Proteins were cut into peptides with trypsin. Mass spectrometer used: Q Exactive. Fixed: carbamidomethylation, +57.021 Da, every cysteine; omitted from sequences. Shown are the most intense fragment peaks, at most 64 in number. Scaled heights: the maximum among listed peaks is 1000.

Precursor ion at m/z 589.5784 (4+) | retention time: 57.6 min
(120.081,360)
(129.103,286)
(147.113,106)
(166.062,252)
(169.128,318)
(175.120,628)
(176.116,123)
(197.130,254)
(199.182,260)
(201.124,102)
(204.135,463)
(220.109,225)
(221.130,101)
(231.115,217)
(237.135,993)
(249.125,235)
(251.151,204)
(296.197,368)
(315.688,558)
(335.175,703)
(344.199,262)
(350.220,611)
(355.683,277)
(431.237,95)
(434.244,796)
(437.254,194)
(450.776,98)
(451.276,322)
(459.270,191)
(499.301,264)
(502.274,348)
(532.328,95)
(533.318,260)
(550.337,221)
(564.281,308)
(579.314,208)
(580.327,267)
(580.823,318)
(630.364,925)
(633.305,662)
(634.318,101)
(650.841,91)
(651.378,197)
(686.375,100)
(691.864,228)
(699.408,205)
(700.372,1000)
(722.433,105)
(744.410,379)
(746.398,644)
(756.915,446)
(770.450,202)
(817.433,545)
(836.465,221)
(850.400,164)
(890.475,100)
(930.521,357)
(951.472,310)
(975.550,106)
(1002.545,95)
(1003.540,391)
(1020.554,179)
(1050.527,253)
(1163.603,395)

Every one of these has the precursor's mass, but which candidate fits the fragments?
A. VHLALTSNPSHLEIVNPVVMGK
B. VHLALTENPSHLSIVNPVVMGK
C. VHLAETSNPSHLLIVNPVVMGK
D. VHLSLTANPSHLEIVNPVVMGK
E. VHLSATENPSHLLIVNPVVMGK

Answer: D
b and y ions with a match: 18 for A, 13 for B, 13 for C, 21 for D and 14 for E.

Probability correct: 0.99
Peak identities: 147.113 y1 +K; 204.135 y2 +G; 335.175 y3 +M; 434.244 y4 +V; 533.318 y5 +V; 630.364 y6 +P; 315.688 y6^2; 744.410 y7 +N; 817.433 y15^2; 1003.540 y19^2; 237.135 b2 +VH; 350.220 b3 +L; 437.254 b4 +S; 550.337 b5 +L; 651.378 b6 +T; 722.433 b7 +A; 836.465 b8 +N; 1020.554 b10 +PS; 579.314 b11^2 +H; 700.372 b13^2 +LE; 756.915 b14^2 +I; 129.103 y1-H2O; 532.328 b5-H2O; 1002.545 b10-H2O; 691.864 b13-NH3^2; 197.130 internal PV; 201.124 internal LS; 231.115 internal VM; 251.151 internal HL; 296.197 internal PVV; 564.281 internal PSHLE
Probably co-isolated: FTLAIMAAQGR [z=2] - 175.120 y1; 249.125 b2; 431.237 y4; 502.274 y5; 746.398 y7; 930.521 y9